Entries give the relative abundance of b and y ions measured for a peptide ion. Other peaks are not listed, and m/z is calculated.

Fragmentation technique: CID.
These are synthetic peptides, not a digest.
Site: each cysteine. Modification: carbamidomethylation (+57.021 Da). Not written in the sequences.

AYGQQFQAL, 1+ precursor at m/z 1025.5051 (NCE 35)
420.188	2	b4
478.266	2	y4
548.246	10	b5
606.325	6	y5
695.315	22	b6
734.383	3	y6
791.405	12	y7
823.373	44	b7
894.410	100	b8
954.468	2	y8

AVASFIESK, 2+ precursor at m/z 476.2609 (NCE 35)
171.113	22	b2
234.145	7	y2
242.150	6	b3
329.182	4	b4
363.187	5	y3
391.208	5	y7(2+)
440.742	2	y8(2+)
589.334	4	b6
623.340	9	y5
710.372	21	y6
718.377	4	b7
781.409	100	y7

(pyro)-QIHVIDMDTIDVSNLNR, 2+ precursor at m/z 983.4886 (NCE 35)
362.182	48	b3
402.246	3	y3
461.251	65	b4
465.754	5	y8(2+)
468.218	3	b8(2+)
516.289	9	y4
574.335	37	b5
575.284	7	b10(2+)
603.321	48	y5
632.798	6	b11(2+)
639.311	4	y11(2+)
682.332	12	b12(2+)
689.362	75	b6
702.389	55	y6
725.848	7	b13(2+)
753.367	13	y13(2+)
782.869	11	b14(2+)
802.901	29	y14(2+)
817.416	76	y7
820.402	21	b7
839.411	9	b15(2+)
871.431	37	y15(2+)
896.433	15	b16(2+)
927.973	16	y16(2+)
930.500	33	y8
935.429	44	b8
1031.548	44	y9
1036.477	18	b9
1146.575	43	y10
1149.561	17	b10
1264.588	46	b11
1277.615	48	y11
1363.656	29	b12
1392.642	100	y12
1450.688	6	b13
1505.726	65	y13
1564.731	3	b14
1604.795	13	y14
1677.815	5	b15
1791.858	11	b16

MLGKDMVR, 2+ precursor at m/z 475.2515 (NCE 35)
175.119	7	y1
215.628	1	b4(2+)
245.132	13	b2
260.631	2	y4(2+)
274.187	2	y2
302.153	3	b3
324.679	2	y5(2+)
353.189	36	y6(2+)
388.196	2	b7(2+)
405.228	17	y3
409.731	35	y7(2+)
430.248	5	b4
520.255	28	y4
545.275	10	b5
648.350	7	y5
705.371	100	y6
775.384	6	b7
818.455	11	y7

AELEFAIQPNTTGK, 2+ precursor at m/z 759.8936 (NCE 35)
314.171	8	b3
373.196	1	y7(2+)
429.738	2	y8(2+)
443.214	11	b4
538.790	4	y10(2+)
590.282	17	b5
603.312	5	y11(2+)
617.325	3	y6
659.854	34	y12(2+)
661.319	52	b6
724.375	5	y13(2+)
745.384	2	y7
858.468	100	y8
929.505	44	y9
1076.573	30	y10
1113.557	2	b10
1205.616	10	y11
1318.700	3	y12

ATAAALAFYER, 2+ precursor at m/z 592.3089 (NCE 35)
175.119	4	y1
244.129	3	b3
304.162	12	y2
315.166	9	b4
386.203	16	b5
435.229	2	y7(2+)
467.225	35	y3
499.287	38	b6
506.267	15	y9(2+)
556.790	2	y10(2+)
570.325	45	b7
614.293	85	y4
685.330	100	y5
717.393	20	b8
798.414	55	y6
869.452	33	y7
880.456	13	b9
940.489	12	y8
1009.499	8	b10
1011.526	13	y9

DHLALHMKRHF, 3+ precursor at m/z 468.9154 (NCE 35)
166.086	11	y1
253.093	35	b2
294.174	2	y4(2+)
303.145	4	y2
344.182	8	b6(2+)
359.694	19	y5(2+)
366.177	12	b3
409.703	3	b7(2+)
428.224	30	y6(2+)
437.214	44	b4
459.246	19	y3
473.750	1	b8(2+)
484.766	9	y7(2+)
520.285	35	y8(2+)
550.298	6	b5
551.801	6	b9(2+)
576.827	100	y9(2+)
587.341	13	y4
620.330	57	b10(2+)
645.356	2	y10(2+)
687.357	4	b6
718.382	12	y5

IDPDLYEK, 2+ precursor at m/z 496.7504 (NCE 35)
229.118	33	b2
382.695	72	y6(2+)
439.219	1	y3
440.208	2	y7(2+)
717.345	5	b6
764.383	100	y6
879.409	3	y7

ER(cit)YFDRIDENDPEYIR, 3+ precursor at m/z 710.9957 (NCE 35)
226.137	2	y3(2+)
287.135	2	b2
288.203	15	y2
339.184	26	y5(2+)
356.650	3	b5(2+)
396.698	5	y6(2+)
434.701	9	b6(2+)
450.198	2	b3
451.266	14	y3
453.719	6	y7(2+)
491.243	8	b7(2+)
518.241	7	y8(2+)
548.757	12	b8(2+)
575.754	23	y9(2+)
580.309	79	y4
597.267	5	b4
613.278	30	b9(2+)
632.296	17	y10(2+)
670.299	29	b10(2+)
677.362	100	y5
727.813	43	b11(2+)
776.339	5	b12(2+)
792.389	38	y6
840.860	3	b13(2+)
868.395	20	b6
906.432	31	y7
922.392	32	b14(2+)
978.934	12	b15(2+)
981.479	24	b7
1001.469	1	y15(2+)
1035.474	14	y8
1096.506	9	b8
1150.501	29	y9
1225.548	6	b9
1263.585	2	y10
1454.618	8	b11

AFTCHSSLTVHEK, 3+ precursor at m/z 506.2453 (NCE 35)
219.113	6	b2
276.155	1	y2
307.169	3	y5(2+)
363.711	1	y6(2+)
413.214	3	y3
450.743	3	y8(2+)
452.703	2	b8(2+)
512.283	2	y4
519.272	3	y9(2+)
599.288	8	y10(2+)
613.330	8	y5
621.290	3	b11(2+)
649.812	100	y11(2+)
685.812	4	b12(2+)
723.346	7	y12(2+)
726.414	2	y6

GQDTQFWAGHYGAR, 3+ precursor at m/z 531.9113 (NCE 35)
186.087	7	b2
301.114	2	b3
330.664	2	y6(2+)
366.183	6	y7(2+)
402.162	1	b4
459.222	5	y8(2+)
466.241	1	y4
596.786	6	y10(2+)
647.310	15	y11(2+)
660.321	2	y6
704.823	100	y12(2+)
731.358	2	y7

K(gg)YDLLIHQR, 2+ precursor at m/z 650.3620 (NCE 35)
277.164	5	y4(2+)
303.178	13	y2
317.663	3	b4(2+)
374.205	100	b5(2+)
390.248	7	y6(2+)
406.208	11	b2
440.236	53	y3
447.761	2	y7(2+)
499.277	1	b7(2+)
521.235	16	b3
529.293	2	y8(2+)
553.320	34	y4
563.306	1	b8(2+)
634.320	17	b4
666.405	22	y5
747.404	15	b5
779.489	29	y6
860.488	25	b6
894.516	37	y7
997.547	15	b7
1057.579	5	y8
1125.605	4	b8